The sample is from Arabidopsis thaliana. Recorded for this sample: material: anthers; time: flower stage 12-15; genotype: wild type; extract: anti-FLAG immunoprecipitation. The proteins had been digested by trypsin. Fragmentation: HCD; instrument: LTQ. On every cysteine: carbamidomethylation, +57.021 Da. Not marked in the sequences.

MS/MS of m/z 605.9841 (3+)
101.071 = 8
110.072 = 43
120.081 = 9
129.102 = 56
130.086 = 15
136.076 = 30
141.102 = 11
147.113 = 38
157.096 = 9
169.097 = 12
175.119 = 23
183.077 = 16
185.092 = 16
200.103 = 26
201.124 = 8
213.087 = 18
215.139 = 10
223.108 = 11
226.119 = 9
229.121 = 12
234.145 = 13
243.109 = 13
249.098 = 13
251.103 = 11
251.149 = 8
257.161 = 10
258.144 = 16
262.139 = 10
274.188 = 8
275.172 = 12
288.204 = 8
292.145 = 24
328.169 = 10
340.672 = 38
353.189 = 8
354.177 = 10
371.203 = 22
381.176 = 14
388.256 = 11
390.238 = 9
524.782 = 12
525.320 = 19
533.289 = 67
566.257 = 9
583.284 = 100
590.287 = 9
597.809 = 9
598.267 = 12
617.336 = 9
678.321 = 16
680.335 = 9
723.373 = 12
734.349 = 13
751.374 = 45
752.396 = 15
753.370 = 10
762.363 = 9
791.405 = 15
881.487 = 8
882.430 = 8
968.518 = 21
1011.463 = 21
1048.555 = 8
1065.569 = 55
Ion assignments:
101.071,imm Q
110.072,imm H
129.102,y1-H2O
130.086,y1-NH3
141.102,int PA-CO
147.113,y1
157.096,int PS-CO
169.097,int PA
185.092,int PS
213.087,int PD
226.119,b2-NH3
243.109,int NQ
251.149,int LH
257.161,y2-H2O
258.144,y2-NH3
275.172,y2
292.145,b5++
340.672,b6++
354.177,b3-NH3
371.203,b3
381.176,int PDPA
388.256,y3
525.320,y4
533.289,y9++
566.257,b5-NH3
583.284,b5
617.336,y11++
678.321,int PSENLH
680.335,b6
723.373,y13++
734.349,b7-NH3
751.374,b7
881.487,y7
968.518,y8
1065.569,y9
Suggested sequence: KNQPDPAPSENLHIQK (0.99)
Formula: C78H126N24O26; Cleavages seen: 10 of 15; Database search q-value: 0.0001